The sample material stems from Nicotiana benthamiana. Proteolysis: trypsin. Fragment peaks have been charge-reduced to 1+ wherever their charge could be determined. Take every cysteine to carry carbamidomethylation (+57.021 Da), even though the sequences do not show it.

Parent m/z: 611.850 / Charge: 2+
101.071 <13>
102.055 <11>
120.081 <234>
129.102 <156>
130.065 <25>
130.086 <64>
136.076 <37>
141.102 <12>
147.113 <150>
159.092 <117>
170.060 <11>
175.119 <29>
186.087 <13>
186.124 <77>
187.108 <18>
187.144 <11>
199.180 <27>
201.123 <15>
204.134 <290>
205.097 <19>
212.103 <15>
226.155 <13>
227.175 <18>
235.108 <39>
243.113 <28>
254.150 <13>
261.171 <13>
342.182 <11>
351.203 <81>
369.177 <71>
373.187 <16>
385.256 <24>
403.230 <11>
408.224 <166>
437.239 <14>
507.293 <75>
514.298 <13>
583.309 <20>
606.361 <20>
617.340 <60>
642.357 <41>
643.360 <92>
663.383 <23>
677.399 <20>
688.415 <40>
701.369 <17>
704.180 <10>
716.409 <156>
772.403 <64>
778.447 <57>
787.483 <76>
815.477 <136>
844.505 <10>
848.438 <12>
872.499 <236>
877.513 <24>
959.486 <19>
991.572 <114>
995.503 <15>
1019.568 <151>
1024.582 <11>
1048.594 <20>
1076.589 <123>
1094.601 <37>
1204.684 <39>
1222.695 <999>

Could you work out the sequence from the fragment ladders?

Charge 2+ and m/z 611.850 put the neutral mass of the precursor at 1221.685 Da.

With water plus a proton (19.018) as the starting point, the y ladder from the C-terminus reads:
y1 147.113: +128.095 = K
y2 204.134: +57.021 = G
y3 351.203: +147.069 = F
y4 408.224: +57.021 = G
y5 507.293: +99.069 = V
y6 606.361: +99.068 = V
y7 677.399: +71.038 = A
y8 778.447: +101.048 = T
y9 877.513: +99.066 = V
y10 1024.582: +147.069 = F
Delta mass, final y ion to intact peptide (MH+): 198.11 = a mass that would fit P + T

Starting from a proton (1.007), the b series reads from the N-terminus:
b? 617.340: +616.333 = a gap, left open
b? 716.409: +99.069 = V
b? 815.477: +99.068 = V
b? 872.499: +57.022 = G
b? 1019.568: +147.069 = F
b? 1076.589: +57.021 = G
Final b -> MH+ less water: 128.09 = K

Result: <gap 198.11>FVTAVVGFGK, incomplete where a mass is shown.

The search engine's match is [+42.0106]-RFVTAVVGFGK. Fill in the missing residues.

Gap 198.11 -> [+42.0106]-R (198.112)
Peptide mass: 1221.687 Da (calculated).

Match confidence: 0.85
Interpreted peaks: 120.08 [imm F], 129.10 [y1-H2O], 130.09 [y1-NH3], 147.11 [y1], 186.12 [y2-H2O], 187.11 [y2-NH3], 201.12 [VT internal], 204.13 [y2], 205.10 [GF internal], 254.15 [y5++], 351.20 [y3], 408.22 [y4], 507.29 [y5], 606.36 [y6], 617.34 [b5], 677.40 [y7], 688.42 [a6], 716.41 [b6], 778.45 [y8], 787.48 [a7], 815.48 [b7], 844.51 [a8], 872.50 [b8], 877.51 [y9], 991.57 [a9], 1019.57 [b9], 1024.58 [y10], 1048.59 [a10], 1076.59 [b10], 1222.70 [parent]